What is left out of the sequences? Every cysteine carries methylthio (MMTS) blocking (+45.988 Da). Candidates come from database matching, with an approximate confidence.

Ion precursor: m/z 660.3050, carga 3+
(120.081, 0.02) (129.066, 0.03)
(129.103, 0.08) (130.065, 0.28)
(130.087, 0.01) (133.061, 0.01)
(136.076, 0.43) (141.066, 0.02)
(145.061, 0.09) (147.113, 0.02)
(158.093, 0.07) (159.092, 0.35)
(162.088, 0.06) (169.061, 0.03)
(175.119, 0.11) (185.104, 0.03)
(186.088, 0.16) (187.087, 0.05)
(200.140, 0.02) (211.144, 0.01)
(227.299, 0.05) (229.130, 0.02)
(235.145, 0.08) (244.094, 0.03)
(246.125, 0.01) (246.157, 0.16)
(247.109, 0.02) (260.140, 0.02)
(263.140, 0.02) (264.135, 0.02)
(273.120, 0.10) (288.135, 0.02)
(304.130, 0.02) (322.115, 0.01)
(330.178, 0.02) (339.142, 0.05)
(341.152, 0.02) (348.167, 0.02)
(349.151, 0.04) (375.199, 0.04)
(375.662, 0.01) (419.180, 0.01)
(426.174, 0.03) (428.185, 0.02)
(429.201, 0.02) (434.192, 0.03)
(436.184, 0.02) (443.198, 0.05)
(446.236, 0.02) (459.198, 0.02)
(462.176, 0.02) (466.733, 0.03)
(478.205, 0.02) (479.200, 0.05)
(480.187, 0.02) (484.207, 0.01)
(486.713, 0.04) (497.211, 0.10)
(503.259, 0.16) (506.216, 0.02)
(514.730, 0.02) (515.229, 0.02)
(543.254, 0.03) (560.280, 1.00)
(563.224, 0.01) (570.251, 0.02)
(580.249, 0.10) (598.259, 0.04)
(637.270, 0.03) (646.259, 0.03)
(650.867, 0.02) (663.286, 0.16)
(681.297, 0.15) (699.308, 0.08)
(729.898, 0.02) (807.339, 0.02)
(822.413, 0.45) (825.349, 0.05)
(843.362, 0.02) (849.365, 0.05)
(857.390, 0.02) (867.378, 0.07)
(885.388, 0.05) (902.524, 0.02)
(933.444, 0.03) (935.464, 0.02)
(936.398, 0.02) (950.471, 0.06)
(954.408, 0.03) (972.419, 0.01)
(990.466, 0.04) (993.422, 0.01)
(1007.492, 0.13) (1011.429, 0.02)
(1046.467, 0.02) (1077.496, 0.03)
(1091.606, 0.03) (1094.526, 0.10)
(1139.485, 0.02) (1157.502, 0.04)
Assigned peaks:
560.280,y6
822.413,y8
136.076,Y immonium
159.092,W immonium
246.157,y2
186.088,b2
503.259,y5
681.297,b7-H2O
1007.492,y10
175.119,y1
273.120,int. SGQ
580.249,b6-H2O
1094.526,y11
497.211,b5
145.061,int. SG
235.145,int. YV-CO
699.308,b7
867.378,b17(2+)
158.093,a2
950.471,y9
885.388,b8
339.142,b3
479.200,b5-H2O
443.198,b8(2+)
486.713,b9(2+)
375.199,y3
598.259,b6
1157.502,b11
990.466,y10-NH3
349.151,int. GQY
543.254,y6-NH3
434.192,b8-H2O(2+)
933.444,y9-NH3
426.174,b4
954.408,b9-H2O
466.733,y9-H2O(2+)
129.066,int. GA
1077.496,y11-NH3
169.061,b2-NH3
436.184,int. SGQY
459.198,int. WSGQ
506.216,b10-H2O(2+)
446.236,y4
263.140,int. YV
288.135,int. TW
229.130,y2-NH3
480.187,b5-NH3
1011.429,b10-H2O
570.251,b11-H2O(2+)
1139.485,b11-H2O
260.140,int. TW-CO
515.229,b10(2+)
341.152,b7-H2O(2+)
857.390,a8
478.205,b9-NH3(2+)
330.178,y7(2+)
322.115,b3-NH3
972.419,b9
Suggested sequence: NAH[Oxidation]SATTWSGQYVGGAEAR
Certainty: 90%
Modified residues: oxidation on H3
Molecular formula: C83H123N27O30
Calculated monoisotopic mass: 1977.8929 Da
Mass error: +0.1 ppm
Backbone bonds with an ion: 17 of 18
Organism: Streptomyces avidinii
Neutral mass: 1977.893 Da
Stretches of unproven order: N1-A2

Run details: Species sampled: Arabidopsis thaliana. Proteolytic enzyme: trypsin. The mass spectrometer used was Orbitrap Exploris 480, with HCD as the fragmentation method.